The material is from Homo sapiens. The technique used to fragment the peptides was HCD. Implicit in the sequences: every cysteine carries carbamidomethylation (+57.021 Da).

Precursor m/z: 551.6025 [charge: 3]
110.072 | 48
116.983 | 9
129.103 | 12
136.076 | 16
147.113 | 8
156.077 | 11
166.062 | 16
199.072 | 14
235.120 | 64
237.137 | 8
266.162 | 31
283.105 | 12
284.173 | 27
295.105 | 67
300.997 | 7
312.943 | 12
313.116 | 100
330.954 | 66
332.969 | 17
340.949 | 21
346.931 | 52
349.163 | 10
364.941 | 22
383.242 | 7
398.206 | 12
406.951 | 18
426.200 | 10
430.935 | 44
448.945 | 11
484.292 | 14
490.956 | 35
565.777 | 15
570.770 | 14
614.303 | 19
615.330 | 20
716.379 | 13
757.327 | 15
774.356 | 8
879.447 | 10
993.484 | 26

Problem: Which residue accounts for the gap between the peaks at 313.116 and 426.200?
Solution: Between the peaks lies a gap of 113.084, matching leucine or isoleucine (L/I), for which the residue mass is 113.084.

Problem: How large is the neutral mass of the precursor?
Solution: From (m/z − 1.00728) × 3 we get 1651.786 Da.

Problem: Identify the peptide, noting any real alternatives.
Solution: [-17.0265]-QSNLPHNYTMTVHK
ID confidence: 99%
Alternative assignments: nothing close

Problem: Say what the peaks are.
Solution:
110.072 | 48 [imm(H)]
116.983 | 9 [?]
129.103 | 12 [y1-H2O]
136.076 | 16 [imm(Y)]
147.113 | 8 [y1]
156.077 | 11 [?]
166.062 | 16 [?]
199.072 | 14 [b2]
235.120 | 64 [int. PH]
237.137 | 8 [int. VH]
266.162 | 31 [y2-H2O]
283.105 | 12 [?]
284.173 | 27 [y2]
295.105 | 67 [b3-H2O]
300.997 | 7 [?]
312.943 | 12 [?]
313.116 | 100 [b3]
330.954 | 66 [?]
332.969 | 17 [?]
340.949 | 21 [?]
346.931 | 52 [?]
349.163 | 10 [int. PHN]
364.941 | 22 [?]
383.242 | 7 [y3]
398.206 | 12 [a4]
406.951 | 18 [?]
426.200 | 10 [b4]
430.935 | 44 [?]
448.945 | 11 [?]
484.292 | 14 [y4]
490.956 | 35 [?]
565.777 | 15 [y9++]
570.770 | 14 [?]
614.303 | 19 [y10++]
615.330 | 20 [y5]
716.379 | 13 [y6]
757.327 | 15 [b7-NH3]
774.356 | 8 [b7]
879.447 | 10 [y7]
993.484 | 26 [y8]

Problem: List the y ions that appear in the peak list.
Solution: y1, y2, y3, y4, y5, y6, y7, y8, y9 and y10.

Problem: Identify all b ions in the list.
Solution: b2, b3, b4 and b7.

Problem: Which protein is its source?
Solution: Nonsense-mediated mRNA decay factor SMG8 (SMG8, Q8ND04), residues 512 to 525.

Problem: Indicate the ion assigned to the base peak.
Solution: The signal at m/z 313.116 corresponds to b3, namely the first 3 residues (QSN), charge 1+.